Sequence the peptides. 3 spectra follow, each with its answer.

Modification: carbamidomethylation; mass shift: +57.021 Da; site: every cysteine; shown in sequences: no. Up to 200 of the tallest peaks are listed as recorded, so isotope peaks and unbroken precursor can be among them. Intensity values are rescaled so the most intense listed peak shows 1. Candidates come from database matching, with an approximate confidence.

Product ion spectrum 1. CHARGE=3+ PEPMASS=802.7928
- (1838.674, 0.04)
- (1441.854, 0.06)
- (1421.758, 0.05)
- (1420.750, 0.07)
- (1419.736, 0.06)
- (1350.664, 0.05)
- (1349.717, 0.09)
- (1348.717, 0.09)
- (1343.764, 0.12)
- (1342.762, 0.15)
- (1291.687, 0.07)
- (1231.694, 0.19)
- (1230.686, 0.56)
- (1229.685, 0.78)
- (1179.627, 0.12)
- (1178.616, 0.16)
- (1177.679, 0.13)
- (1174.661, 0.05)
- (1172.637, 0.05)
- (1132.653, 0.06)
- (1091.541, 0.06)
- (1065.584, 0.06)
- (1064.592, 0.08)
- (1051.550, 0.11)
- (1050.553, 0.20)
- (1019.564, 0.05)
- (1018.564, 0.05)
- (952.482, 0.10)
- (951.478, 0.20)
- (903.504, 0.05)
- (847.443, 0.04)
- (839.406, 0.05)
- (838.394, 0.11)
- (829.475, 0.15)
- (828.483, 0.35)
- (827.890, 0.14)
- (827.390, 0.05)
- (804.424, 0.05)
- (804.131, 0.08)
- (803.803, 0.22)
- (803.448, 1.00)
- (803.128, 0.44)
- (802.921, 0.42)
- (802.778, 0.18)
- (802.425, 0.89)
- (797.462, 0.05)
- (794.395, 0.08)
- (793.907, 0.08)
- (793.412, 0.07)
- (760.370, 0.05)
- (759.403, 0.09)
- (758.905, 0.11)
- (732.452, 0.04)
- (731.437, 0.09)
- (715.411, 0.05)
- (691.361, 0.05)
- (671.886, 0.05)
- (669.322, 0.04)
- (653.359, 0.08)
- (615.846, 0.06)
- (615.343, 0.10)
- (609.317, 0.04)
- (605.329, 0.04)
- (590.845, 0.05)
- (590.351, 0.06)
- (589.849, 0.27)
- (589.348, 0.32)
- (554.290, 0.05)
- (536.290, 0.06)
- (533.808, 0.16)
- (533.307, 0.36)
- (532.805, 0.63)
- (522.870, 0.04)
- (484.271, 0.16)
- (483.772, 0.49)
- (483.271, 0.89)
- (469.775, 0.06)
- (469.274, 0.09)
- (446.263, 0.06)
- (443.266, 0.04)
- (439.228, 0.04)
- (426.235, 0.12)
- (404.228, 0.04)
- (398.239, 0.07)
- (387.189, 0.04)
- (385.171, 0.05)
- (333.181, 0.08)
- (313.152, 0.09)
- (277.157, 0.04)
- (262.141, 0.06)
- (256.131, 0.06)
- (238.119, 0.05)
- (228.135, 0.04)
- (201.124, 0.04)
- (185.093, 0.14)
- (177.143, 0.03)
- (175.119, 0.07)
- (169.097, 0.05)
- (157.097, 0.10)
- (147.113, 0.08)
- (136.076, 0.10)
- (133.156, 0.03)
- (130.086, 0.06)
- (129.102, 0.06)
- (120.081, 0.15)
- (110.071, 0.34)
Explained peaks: Imm-H (110.071), y1 (175.119), internal SI (201.124), b8(2+) (483.271), b8(2+) iso1 (483.772), b8(2+) iso2 (484.271), b9(2+) (532.805), b9(2+) iso1 (533.307), b9(2+) iso2 (533.808), b10(2+) (589.348), b10(2+) iso1 (589.849), b10(2+) iso2 (590.351), y12(2+) (615.343), y12(2+) iso1 (615.846), y13(2+) (671.886), y7 (731.437), b7 (828.483), b15-H2O(2+) (829.475), b9 (1064.592), y11 (1132.653), b10 (1177.679), y12 (1229.685), y12 iso1 (1230.686), y12 iso2 (1231.694), y13 (1342.762), y13 iso1 (1343.764), y14 (1441.854)
Plausible peptides:
  RLCTLALHVLPNSSIGILATTR - very likely, 90%
Chemical formula: C105H184N32O30S; Share of listed intensity explained: 45%; Observed mass: 2405.357 Da

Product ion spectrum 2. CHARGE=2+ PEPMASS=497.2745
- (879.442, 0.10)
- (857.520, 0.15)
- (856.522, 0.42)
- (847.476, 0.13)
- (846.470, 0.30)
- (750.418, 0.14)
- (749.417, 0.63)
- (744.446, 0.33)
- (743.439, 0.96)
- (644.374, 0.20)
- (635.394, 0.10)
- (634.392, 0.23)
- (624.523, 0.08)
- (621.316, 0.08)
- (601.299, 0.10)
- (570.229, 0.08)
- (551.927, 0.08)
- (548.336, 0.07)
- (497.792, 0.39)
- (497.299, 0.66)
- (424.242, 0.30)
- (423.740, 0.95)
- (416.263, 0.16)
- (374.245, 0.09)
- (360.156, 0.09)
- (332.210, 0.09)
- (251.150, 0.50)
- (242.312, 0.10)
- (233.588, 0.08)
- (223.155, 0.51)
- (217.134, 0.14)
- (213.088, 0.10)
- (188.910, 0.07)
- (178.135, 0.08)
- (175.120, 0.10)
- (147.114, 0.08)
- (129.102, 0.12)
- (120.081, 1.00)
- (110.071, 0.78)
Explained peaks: Imm-F (120.081), y1-H2O (129.102), y1 (147.114), internal PD (213.088), a2 (217.134), b3 (360.156), y3 (374.245), y7(2+) (423.740), y7(2+) iso1 (424.242), internal PDFIQ (601.299), y5 (634.392), y5 iso1 (635.394), y6 (749.417), y6 iso1 (750.418), y7 (846.470), y7 iso1 (847.476)
Plausible peptides:
  FPDFIQVK - near certain, 99%
Chemical formula: C49H72N10O12; Share of listed intensity explained: 43%; Observed mass: 992.534 Da

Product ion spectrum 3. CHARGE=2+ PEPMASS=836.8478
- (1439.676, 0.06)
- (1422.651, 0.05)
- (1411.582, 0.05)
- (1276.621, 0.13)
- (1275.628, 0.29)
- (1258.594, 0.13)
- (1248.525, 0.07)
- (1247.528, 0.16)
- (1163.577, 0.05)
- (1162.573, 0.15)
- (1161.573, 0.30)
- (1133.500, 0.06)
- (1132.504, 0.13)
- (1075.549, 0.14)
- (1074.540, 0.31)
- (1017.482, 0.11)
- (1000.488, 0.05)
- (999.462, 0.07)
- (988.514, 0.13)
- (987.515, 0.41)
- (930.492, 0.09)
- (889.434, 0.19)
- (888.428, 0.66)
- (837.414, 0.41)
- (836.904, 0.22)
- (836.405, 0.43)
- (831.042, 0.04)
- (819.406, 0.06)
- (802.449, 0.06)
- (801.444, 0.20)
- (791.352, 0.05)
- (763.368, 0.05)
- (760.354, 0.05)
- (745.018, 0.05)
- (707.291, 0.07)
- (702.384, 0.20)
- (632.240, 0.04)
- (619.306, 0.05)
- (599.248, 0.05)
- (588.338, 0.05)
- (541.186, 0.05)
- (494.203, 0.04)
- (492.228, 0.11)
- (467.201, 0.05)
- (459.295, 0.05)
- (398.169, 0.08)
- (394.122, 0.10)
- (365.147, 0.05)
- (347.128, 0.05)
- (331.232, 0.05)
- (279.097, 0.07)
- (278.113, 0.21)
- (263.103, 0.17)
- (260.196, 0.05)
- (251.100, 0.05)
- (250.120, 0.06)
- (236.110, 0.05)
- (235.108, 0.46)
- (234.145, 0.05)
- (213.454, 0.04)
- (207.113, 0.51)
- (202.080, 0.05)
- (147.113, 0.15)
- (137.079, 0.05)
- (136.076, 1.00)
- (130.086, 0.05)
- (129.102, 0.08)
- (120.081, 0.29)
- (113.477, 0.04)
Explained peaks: Imm-F (120.081), y1-H2O (129.102), y1-NH3 (130.086), Imm-Y (136.076), Imm-Y iso1 (137.079), y1 (147.113), y2 (234.145), a2 (235.108), a2 iso1 (236.110), internal DY-CO (251.100), b2 (263.103), internal DY (279.097), internal DYD (394.122), a3 (398.169), y4 (492.228), b4 (541.186), y8 (888.428), y8 iso1 (889.434), y9-H2O (999.462), y9 (1017.482), y10 (1132.504), y10 iso1 (1133.500), y11 (1247.528), y11 iso1 (1248.525)
Plausible peptides:
  FDYDDEPEAVEESK - near certain, 99%
Chemical formula: C72H101N15O31; Share of listed intensity explained: 43%; Observed mass: 1671.681 Da

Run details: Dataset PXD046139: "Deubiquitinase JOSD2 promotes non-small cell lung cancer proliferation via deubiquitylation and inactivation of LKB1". Material from Homo sapiens was analysed. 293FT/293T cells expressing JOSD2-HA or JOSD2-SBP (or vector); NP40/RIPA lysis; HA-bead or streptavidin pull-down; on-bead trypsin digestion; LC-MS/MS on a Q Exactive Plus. Sample details: material: cell lysate affinity pull-down. The protein sample was treated with trypsin for digestion. MS instrument: Q Exactive Plus | fragmentation: HCD.